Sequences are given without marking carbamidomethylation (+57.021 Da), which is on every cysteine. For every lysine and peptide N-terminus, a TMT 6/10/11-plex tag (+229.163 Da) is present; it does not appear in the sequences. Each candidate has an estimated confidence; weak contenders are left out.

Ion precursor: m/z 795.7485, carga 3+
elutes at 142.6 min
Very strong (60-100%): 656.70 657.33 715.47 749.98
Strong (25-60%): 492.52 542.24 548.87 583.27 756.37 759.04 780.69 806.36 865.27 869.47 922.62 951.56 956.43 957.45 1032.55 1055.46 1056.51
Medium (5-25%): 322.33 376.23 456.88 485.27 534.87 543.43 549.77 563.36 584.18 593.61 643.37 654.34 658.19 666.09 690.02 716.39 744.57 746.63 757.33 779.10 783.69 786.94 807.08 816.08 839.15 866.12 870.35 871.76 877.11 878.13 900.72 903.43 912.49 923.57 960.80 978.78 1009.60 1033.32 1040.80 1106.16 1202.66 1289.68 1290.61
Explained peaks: y2 (322.33); b6(2+) (456.88); y3 (485.27); b7(2+) (492.52); y4 (542.24); y4 M+1 (543.43); b8(2+) (548.87); b9-H2O(2+) (583.27); b4 (654.34); y5 (657.33); y5 M+1 (658.19); b10(2+) (666.09); b11(2+) (715.47); b12-H2O(2+) (749.98); y6 (756.37); y6 M+1 (757.33); b12(2+) (759.04); b14(2+) (865.27); y7 (869.47); y7 M+1 (870.35); b6 (912.49); b15(2+) (922.62); y8 (956.43); y8 M+1 (957.45); y17(2+) (978.78); b17(2+) (1032.55); y9 (1055.46); b18(2+) (1106.16); y10 (1202.66); y11 (1289.68); y11 M+1 (1290.61)
Sequence: LSSHEEALSFVSLVDGYFR
Posterior probability: 0.99
Modifications: only the fixed ones; Chemical formula: C106[13C]4H166N25[15N]O33; Calculated monoisotopic mass: 2384.2215 Da; Precursor error: +0.9 ppm; Matched intensity: 66%; Bond coverage: 15 of 18; Protein: Tyrosine-protein kinase JAK1 (JAK1, P23458); Location: 396-414; Precursor neutral mass: 2384.224 Da; Residues whose order the peaks leave open: L1-S2, S3-H4

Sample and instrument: Organism(s): Homo sapiens. The proteins had been digested by trypsin. Fragmentation by CID; spectra measured on Orbitrap Fusion. Low-resolution MS/MS; allow 0.5 m/z on fragment masses.